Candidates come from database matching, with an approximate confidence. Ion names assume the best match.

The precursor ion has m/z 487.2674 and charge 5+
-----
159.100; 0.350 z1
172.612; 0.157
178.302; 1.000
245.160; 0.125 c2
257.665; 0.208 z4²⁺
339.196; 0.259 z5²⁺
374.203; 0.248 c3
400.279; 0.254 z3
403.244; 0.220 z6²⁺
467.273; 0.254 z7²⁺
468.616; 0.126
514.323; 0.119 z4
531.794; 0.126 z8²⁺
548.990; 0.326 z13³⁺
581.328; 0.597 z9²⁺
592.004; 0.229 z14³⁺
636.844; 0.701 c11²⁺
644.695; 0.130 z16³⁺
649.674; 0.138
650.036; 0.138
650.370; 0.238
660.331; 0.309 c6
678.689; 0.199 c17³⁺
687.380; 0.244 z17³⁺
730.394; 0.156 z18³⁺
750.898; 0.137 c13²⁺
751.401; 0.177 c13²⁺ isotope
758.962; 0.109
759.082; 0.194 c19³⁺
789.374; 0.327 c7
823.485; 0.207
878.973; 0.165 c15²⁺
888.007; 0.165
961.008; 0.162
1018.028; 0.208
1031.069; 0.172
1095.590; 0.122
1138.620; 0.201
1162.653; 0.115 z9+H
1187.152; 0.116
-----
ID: LNEQASEEILKVEQKYNKLR
Confidence: 99%
Theoretical neutral mass: 2431.3071 Da
Explained intensity: 65%
Cleavages seen: 13 of 19
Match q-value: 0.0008

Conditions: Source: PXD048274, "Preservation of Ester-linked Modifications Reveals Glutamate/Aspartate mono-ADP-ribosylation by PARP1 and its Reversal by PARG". Species sampled: Homo sapiens. HPF1KO U2OS cells, 2 mM H2O2 10 min; whole cell or nuclear soluble lysate; acidic Arg-C Ultra digestion (pH 5, 3 h); anti-mono-ADPr peptide IP; Orbitrap Fusion Lumos with FAIMS, adenine-ion-triggered HCD or ETD fragmentation. Sample details: strain: U2OS; material: cells; genotype: HPF1 knockout; treatment: hydrogen peroxide; dose: 2 mM; time: 10 min; extract: nuclear soluble fraction, mono-ADP-ribose peptide enrichment. The proteins underwent trypsin digestion. Acquired on Orbitrap Fusion Lumos with ETD.